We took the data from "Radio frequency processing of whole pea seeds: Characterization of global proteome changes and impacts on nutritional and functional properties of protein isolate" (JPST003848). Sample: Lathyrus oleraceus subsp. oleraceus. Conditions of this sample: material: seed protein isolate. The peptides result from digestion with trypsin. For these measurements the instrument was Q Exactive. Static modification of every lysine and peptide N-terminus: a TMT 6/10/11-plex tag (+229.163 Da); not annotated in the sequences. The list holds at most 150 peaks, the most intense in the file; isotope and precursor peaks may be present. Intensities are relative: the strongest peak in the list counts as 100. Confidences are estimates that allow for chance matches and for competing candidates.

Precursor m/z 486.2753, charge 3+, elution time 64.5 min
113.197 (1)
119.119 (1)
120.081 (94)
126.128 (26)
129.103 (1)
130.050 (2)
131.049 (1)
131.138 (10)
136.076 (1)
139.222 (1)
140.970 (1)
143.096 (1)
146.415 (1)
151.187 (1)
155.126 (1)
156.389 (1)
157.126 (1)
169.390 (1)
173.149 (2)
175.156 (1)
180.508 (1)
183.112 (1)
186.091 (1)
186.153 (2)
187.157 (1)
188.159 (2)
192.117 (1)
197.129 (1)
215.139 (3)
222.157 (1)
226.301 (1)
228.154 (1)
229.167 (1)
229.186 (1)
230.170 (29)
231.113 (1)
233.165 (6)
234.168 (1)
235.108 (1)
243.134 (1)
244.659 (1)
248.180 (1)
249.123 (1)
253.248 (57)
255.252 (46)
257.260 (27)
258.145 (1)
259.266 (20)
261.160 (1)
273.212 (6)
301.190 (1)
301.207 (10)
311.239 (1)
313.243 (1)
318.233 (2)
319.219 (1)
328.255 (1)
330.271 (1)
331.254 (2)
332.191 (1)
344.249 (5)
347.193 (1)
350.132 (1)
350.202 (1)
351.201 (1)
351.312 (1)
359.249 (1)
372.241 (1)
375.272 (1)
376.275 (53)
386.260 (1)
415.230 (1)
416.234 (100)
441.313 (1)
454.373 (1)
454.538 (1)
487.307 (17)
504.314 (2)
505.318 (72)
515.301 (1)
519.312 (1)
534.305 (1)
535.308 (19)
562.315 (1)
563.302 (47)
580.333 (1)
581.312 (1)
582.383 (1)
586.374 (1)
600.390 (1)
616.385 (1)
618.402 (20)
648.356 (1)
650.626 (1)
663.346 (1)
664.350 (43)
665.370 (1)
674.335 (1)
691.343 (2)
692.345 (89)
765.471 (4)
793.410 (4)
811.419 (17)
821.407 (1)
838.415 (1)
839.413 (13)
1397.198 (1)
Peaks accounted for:
376.275,y1
505.318,y2
618.402,y3
765.471,y4
301.207,b1
416.234,b2
563.302,b3
692.345,b4
839.413,b5
359.249,y1-17
487.307,y2-18
600.390,y3-18
301.190,y3-17^2
674.335,b4-18
821.407,b5-18
273.212,a1
535.308,a3
664.350,a4
811.419,a5
215.139,internal-LE-28
233.165,internal-FL-28
243.134,internal-LE
261.160,internal-FL
120.081,imm(F)
230.170,intact tag
126.128,reporter
131.138,reporter
234.168,internal-FL-28+i
Proposed sequence: ADFEFLEK
ID confidence: 0.99
PTMs: only the fixed ones
Precursor mass error: +1.7 ppm
Backbone bonds with an ion: 7 of 7
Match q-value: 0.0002
Source protein: Xylose isomerase (KIW84_040385, A0A9D4XA28)
Protein positions: 446-453
Species: Pisum sativum
Precursor neutral mass: 1455.804 Da
Order not shown by the fragments: none